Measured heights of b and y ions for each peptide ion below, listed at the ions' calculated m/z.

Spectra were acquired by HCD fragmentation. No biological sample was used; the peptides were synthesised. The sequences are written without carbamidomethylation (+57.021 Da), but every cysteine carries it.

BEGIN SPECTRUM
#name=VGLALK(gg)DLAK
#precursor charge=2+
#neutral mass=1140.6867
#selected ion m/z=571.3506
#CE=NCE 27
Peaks
(147.113 15)[y1+] (157.097 10)[b2+] (218.150 13)[y2+] (270.181 29)[b3+] (331.234 8)[y3+]
(341.218 22)[b4+] (401.245 7)[y6++] (436.764 19)[y7++] (446.261 16)[y4+] (454.302 7)[b5+]
(493.306 46)[y8++] (521.816 34)[y9++] (688.399 58)[y5+] (696.440 8)[b6+] (801.483 74)[y6+]
(811.467 3)[b7+] (872.520 100)[y7+] (924.551 6)[b8+] (985.604 13)[y8+] (995.588 12)[b9+]
(1042.625 34)[y9+]
END SPECTRUM

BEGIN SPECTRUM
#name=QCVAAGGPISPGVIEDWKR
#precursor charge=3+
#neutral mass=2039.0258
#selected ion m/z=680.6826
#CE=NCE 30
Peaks
(175.119 15)[y1+] (289.096 16)[b2+] (388.165 3)[b3+] (489.293 10)[y3+] (550.298 52)[y9++]
(593.814 33)[y10++] (604.320 12)[y4+] (644.282 32)[b7+] (698.883 16)[y12++] (727.394 10)[y13++]
(733.363 17)[y5+] (755.904 21)[y14++] (791.423 22)[y15++] (826.941 23)[y16++] (846.447 28)[y6+]
(876.476 13)[y17++] (941.451 3)[b10+] (945.515 4)[y7+] (1002.537 19)[y8+] (1099.589 100)[y9+]
(1186.621 36)[y10+]
END SPECTRUM

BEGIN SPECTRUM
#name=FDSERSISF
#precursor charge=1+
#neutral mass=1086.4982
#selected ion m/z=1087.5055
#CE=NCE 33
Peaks
(253.118 2)[y2+] (263.103 4)[b2+] (350.135 3)[b3+] (479.177 2)[b4+] (609.336 14)[y5+]
(635.278 14)[b5+] (722.310 7)[b6+] (738.378 2)[y6+] (825.410 100)[y7+] (835.394 4)[b7+]
(922.427 8)[b8+] (940.437 41)[y8+]
END SPECTRUM

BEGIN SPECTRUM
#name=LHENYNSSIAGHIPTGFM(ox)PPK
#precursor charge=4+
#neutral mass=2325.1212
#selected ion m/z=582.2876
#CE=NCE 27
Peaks
(147.113 1)[y1+] (171.113 1)[y3++] (244.166 3)[y2+] (251.150 19)[b2+] (341.218 24)[y3+]
(380.193 8)[b3+] (386.175 13)[b6++] (429.691 18)[b7++] (445.726 52)[y8++] (461.248 6)[y13+++]
(473.207 1)[b8++] (488.254 4)[y4+] (494.236 22)[b4+] (502.268 3)[y9++] (565.267 1)[b10++]
(570.797 6)[y10++] (599.308 14)[y11++] (634.826 82)[y12++] (635.322 60)[y5+] (657.299 33)[b5+]
(662.307 7)[b12++] (691.368 63)[y13++] (692.344 26)[y6+] (718.849 3)[b13++] (734.884 40)[y14++]
(771.342 21)[b6+] (778.401 30)[y15++] (793.391 8)[y7+] (835.422 2)[y16++] (858.374 9)[b7+]
(890.444 100)[y8+] (945.406 10)[b8+] (1003.528 7)[y9+] (1140.587 1)[y10+] (1197.609 1)[y11+]
END SPECTRUM

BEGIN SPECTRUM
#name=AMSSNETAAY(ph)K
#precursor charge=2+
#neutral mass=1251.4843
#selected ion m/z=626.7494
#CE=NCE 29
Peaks
(147.113 4)[y1+] (203.085 28)[b2+] (290.117 4)[b3+] (390.142 14)[y2+] (461.180 18)[y3+]
(525.711 7)[y9++] (532.217 22)[y4+] (633.264 41)[y5+] (762.307 17)[y6+] (876.350 18)[y7+]
(963.382 26)[y8+] (1050.414 100)[y9+]
END SPECTRUM

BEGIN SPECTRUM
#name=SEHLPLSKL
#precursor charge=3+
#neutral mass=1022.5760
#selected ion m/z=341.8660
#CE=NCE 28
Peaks
(132.102 8)[y1+] (177.574 2)[b3++] (217.082 2)[b2+] (234.116 3)[b4++] (260.197 26)[y2+]
(279.186 16)[y5++] (282.642 6)[b5++] (347.229 58)[y3+] (354.141 100)[b3+] (404.258 3)[y7++]
(460.313 23)[y4+] (467.225 44)[b4+] (468.779 2)[y8++] (557.366 28)[y5+] (564.278 12)[b5+]
(670.450 5)[y6+] (677.362 1)[b6+]
END SPECTRUM

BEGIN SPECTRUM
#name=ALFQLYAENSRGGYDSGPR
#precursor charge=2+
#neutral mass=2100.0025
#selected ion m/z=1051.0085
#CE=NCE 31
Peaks
(416.225 14)[y4+] (460.255 1)[b4+] (583.271 1)[y11++] (808.358 1)[y8+] (1051.492 100)[y10+]
(1685.792 5)[b15+]
END SPECTRUM

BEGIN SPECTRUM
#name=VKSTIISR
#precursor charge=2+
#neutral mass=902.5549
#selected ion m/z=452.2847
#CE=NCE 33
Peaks
(175.119 7)[y1+] (228.171 6)[b2+] (262.151 2)[y2+] (315.203 2)[b3+] (375.235 5)[y3+]
(402.751 14)[y7++] (488.319 6)[y4+] (589.367 15)[y5+] (676.399 100)[y6+] (804.494 6)[y7+]
END SPECTRUM

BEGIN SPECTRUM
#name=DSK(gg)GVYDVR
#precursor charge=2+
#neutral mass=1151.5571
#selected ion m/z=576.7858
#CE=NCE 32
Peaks
(175.119 8)[y1+] (203.066 1)[b2+] (274.187 73)[y2+] (389.214 6)[y3+] (445.204 11)[b3+]
(475.756 10)[y7++] (502.226 3)[b4+] (519.272 4)[y8++] (552.278 24)[y4+] (601.294 3)[b5+]
(651.346 12)[y5+] (708.367 100)[y6+] (879.384 2)[b7+] (950.505 7)[y7+]
END SPECTRUM

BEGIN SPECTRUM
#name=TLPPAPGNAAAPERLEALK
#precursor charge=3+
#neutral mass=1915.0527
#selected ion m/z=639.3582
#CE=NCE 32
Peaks
(147.113 18)[y1+] (215.139 13)[b2+] (260.197 5)[y2+] (331.234 5)[y3+] (478.282 8)[y8++]
(513.801 3)[y9++] (670.370 8)[y13++] (718.896 100)[y14++] (754.415 29)[y15++] (802.941 58)[y16++]
(851.468 82)[y17++] (955.557 21)[y8+] (1026.594 8)[y9+] (1097.631 5)[y10+] (1436.786 8)[y14+]
END SPECTRUM

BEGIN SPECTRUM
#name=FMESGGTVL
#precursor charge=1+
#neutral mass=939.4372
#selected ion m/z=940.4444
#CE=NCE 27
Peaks
(231.170 42)[y2+] (279.116 60)[b2+] (408.159 73)[b3+] (552.212 27)[b5+] (609.234 44)[b6+]
(710.281 100)[b7+] (809.350 78)[b8+]
END SPECTRUM